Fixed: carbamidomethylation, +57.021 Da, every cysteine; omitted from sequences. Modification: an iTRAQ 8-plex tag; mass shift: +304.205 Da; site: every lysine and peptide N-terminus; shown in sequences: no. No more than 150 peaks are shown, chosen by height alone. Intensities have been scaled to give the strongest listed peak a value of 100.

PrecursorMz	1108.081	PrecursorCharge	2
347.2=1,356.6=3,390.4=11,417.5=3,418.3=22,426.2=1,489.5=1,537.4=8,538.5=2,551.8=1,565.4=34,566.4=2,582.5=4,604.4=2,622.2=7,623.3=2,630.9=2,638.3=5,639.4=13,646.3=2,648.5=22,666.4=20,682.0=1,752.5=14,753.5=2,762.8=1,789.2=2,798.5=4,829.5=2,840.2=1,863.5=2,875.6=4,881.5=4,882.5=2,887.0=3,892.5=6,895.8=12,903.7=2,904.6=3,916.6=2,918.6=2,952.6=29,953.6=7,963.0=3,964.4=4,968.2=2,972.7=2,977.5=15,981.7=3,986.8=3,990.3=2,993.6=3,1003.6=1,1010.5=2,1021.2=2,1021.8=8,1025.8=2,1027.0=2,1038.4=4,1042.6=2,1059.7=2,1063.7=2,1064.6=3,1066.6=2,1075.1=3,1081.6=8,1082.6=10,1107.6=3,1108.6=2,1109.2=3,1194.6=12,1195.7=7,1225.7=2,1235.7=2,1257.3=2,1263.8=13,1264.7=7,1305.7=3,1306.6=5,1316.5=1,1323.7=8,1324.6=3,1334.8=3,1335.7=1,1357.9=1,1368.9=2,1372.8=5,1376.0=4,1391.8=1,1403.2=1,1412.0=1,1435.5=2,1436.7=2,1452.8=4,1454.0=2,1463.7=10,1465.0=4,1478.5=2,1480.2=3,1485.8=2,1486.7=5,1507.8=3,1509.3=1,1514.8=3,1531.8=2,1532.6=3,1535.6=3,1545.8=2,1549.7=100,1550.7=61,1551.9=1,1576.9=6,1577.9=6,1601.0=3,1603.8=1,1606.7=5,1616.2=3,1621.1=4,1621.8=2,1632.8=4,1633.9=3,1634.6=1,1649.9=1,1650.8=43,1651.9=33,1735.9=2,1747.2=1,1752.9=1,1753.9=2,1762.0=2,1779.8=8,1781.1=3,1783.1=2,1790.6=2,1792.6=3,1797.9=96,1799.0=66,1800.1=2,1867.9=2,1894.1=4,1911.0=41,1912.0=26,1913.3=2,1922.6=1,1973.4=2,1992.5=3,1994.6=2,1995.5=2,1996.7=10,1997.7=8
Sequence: IFTPEELEAEIGRYPF, secure, 99%
Modifications: only the fixed ones
Monoisotopic mass: 2214.1515 Da
Share of listed intensity explained: 69%
Precursor neutral mass: 2214.147 Da
Fragment ions: 1549.7 [y13], 1797.9 [y15], 1799.0 [y15 iso1], 1550.7 [y13 iso1], 1650.8 [y14], 565.4 [b2], 1651.9 [y14 iso1], 952.6 [y8], 648.5 [b3-H2O], 418.3 [b1], 666.4 [b3], 977.5 [b14++], 752.5 [y6], 1263.8 [b8], 639.4 [y5], 1194.6 [y10], 895.8 [b13++], 390.4 [a1], 1463.7 [b10], 1323.7 [y11], 1081.6 [y9], 1779.8 [y15-H2O], 537.4 [a2], 953.6 [y8 iso1], 1195.7 [y10 iso1], 1264.7 [b8 iso1], 892.5 [b5], 1576.9 [b11], 1577.9 [b11 iso1], 1306.6 [y11-NH3], 1452.8 [y12], 881.5 [y7], 582.5 [y4], 1632.8 [y14-H2O], 1064.6 [y9-NH3], 1305.7 [y11-H2O], 1324.6 [y11 iso1], 993.6 [a6], 1334.8 [b9], 882.5 [y7 iso1], 753.5 [y6 iso1], 1235.7 [a8], 863.5 [y7-H2O], 566.4 [b2 iso1], 1335.7 [b9 iso1]

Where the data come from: Sample origin: Rattus rattus. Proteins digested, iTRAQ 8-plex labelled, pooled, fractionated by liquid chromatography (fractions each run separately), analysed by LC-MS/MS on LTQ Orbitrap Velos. The sample: material: INS-1E insulinoma cells; strain: INS-1E. Proteins were digested with trypsin. Instrument = LTQ Orbitrap Velos; fragmentation = CID. MS2 resolution: low (0.5 m/z tolerance).